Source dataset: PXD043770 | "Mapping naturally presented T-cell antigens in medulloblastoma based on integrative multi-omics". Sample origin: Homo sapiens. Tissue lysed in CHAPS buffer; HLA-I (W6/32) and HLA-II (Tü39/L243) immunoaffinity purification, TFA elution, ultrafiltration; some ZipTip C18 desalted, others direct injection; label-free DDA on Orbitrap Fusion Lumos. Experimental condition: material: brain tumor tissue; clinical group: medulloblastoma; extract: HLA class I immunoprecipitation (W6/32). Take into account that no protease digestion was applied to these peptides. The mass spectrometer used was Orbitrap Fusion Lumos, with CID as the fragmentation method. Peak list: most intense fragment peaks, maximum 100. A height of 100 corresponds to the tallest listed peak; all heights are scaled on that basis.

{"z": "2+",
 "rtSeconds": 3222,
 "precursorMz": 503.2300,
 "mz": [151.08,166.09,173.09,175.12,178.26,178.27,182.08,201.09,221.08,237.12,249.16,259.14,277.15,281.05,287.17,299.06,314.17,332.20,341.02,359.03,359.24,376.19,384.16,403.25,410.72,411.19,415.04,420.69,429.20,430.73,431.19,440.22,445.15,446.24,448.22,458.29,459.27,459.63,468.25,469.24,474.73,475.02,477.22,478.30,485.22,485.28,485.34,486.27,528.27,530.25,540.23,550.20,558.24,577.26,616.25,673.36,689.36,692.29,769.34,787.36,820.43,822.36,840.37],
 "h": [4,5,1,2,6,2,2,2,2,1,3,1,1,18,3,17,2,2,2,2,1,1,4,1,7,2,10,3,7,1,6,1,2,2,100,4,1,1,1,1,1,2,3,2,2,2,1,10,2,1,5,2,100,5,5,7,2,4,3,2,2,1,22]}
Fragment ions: 166.09 y1; 173.09 a2; 201.09 b2; 237.12 y2; 314.17 b3; 411.19 b4-H2O; 429.20 b4; 431.19 y4-NH3; 448.22 y4; 530.25 a5; 540.23 b5-H2O; 558.24 b5; 577.26 y5; 692.29 y6; 769.34 b7; 787.36 y7-H2O; 822.36 b8-H2O; 840.37 b8
Putative IDs:
1. AEIDEPNAF, probability 0.99
Formula: C44H64N10O17; Monoisotopic mass: 1004.4451 Da; Precursor error: +0.4 ppm; Matched intensity: 64%; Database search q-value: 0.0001; Protein: Serine/threonine-protein phosphatase 6 regulatory ankyrin repeat subunit C (ANKRD52, Q8NB46); Position in protein: 230-238; Neutral mass: 1004.445 Da; Residues whose order the peaks leave open: A1-E2, P6-N7
Further peaks fit a co-eluting peptide: IAFPSIGSGR [z=2] - 175.12 y1; 332.20 b3; 376.19 y4; 673.36 y7; 820.43 y8